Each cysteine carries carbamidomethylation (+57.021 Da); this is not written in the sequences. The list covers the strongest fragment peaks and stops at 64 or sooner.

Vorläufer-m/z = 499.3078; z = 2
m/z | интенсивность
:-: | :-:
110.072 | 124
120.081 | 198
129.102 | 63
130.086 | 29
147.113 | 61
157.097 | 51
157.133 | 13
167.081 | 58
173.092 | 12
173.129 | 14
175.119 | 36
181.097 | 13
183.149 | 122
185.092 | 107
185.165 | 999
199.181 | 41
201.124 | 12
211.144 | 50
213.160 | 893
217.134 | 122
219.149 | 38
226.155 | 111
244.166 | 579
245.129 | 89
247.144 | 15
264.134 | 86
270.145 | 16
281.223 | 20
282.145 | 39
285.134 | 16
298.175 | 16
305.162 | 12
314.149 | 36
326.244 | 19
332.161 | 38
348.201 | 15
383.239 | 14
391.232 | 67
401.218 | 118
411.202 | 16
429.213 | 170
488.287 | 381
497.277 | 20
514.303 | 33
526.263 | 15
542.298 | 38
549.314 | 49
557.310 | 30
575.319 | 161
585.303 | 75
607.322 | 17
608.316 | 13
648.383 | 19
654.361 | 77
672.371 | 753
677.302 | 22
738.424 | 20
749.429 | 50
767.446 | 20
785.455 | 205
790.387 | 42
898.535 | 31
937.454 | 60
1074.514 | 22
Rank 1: VLLPSPFPK (99%)
Mods: none
Chemical formula: C50H80N10O11
Bond coverage: 8 of 8
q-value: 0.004
Observed mass: 996.601 Da
Residues whose order the peaks leave open: none
Assigned peaks: 120.081 -> Imm-F, 129.102 -> y(1)-H2O, 130.086 -> y(1)-NH3, 147.113 -> y(1), 157.097 -> int. PS-CO, 167.081 -> int. PS-H2O, 183.149 -> int. LP-CO, 185.092 -> int. PS, 185.165 -> a(2), 211.144 -> int. LP, 213.160 -> b(2), 217.134 -> int. PF-CO, 226.155 -> y(2)-H2O, 244.166 -> y(2), 245.129 -> int. PF, 264.134 -> int. PSP-H2O, 282.145 -> int. PSP, 298.175 -> int. LPS, 314.149 -> int. SPF-H2O, 326.244 -> b(3), 332.161 -> int. SPF, 391.232 -> y(3), 429.213 -> int. PSPF, 488.287 -> y(4), 526.263 -> int. PSPFP, 557.310 -> y(5)-H2O, 575.319 -> y(5), 654.361 -> y(6)-H2O, 672.371 -> y(6), 767.446 -> y(7)-H2O, 785.455 -> y(7), 898.535 -> y(8)

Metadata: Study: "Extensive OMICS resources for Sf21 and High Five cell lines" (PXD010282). The study's record names Spodoptera frugiperda and Trichoplusia ni. Conditions of this sample: strain: Sf21; material: cells; extract: tryptic peptides, high pH reversed-phase prefractionated; method: MaxQuant Andromeda peak list, HCD FTMS. Enzyme used for proteolysis: trypsin. Where isotope peaks gave a fragment's charge, it was converted to its singly charged m/z.